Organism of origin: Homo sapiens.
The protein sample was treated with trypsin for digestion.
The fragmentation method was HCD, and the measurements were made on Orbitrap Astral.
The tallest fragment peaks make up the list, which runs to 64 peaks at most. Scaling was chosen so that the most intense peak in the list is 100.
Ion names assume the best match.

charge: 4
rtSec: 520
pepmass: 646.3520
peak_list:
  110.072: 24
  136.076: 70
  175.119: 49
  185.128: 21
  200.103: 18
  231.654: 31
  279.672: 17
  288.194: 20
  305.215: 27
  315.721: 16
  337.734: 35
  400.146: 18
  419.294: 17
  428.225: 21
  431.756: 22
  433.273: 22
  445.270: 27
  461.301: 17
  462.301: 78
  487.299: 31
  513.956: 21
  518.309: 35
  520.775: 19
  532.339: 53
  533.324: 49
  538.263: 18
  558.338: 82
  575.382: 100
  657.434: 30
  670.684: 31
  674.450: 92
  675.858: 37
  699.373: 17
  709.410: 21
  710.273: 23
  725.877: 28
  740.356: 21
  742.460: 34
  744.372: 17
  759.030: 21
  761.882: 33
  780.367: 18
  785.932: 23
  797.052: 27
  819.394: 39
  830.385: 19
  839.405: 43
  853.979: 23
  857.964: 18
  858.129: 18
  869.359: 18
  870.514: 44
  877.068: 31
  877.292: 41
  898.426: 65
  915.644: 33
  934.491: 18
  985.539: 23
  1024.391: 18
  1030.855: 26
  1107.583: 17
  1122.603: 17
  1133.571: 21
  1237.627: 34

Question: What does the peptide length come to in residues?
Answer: Its length is 21 residues.

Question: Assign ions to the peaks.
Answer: y(1) at 175.119; y(4) at 487.299; y(5) at 558.338; y(5)++ at 279.672; y(7) at 742.460; y(8) at 870.514; y(9) at 985.539; y(10) at 1122.603; y(11) at 1237.627; y(12)++ at 675.858; y(14)++ at 761.882; y(15)++ at 819.394; y(17)++ at 898.426; b(1) at 462.301; b(1)++ at 231.654; b(2) at 575.382; b(2)++ at 288.194; b(3) at 674.450; b(3)++ at 337.734; b(17)+++ at 699.373; y(16)-NH3++ at 839.405; b(3)-NH3 at 657.434; internal-AL at 185.128; internal-QA at 200.103; imm. H at 110.072; intact tag at 305.215

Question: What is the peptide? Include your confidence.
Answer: {"[TMTpro]-R[Deamidated]IVITGDGDIDHDQALAQAIR": "highly likely"}

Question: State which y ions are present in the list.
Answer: y1, y4, y5, y7, y8, y9, y10, y11, y12, y14, y15 and y17.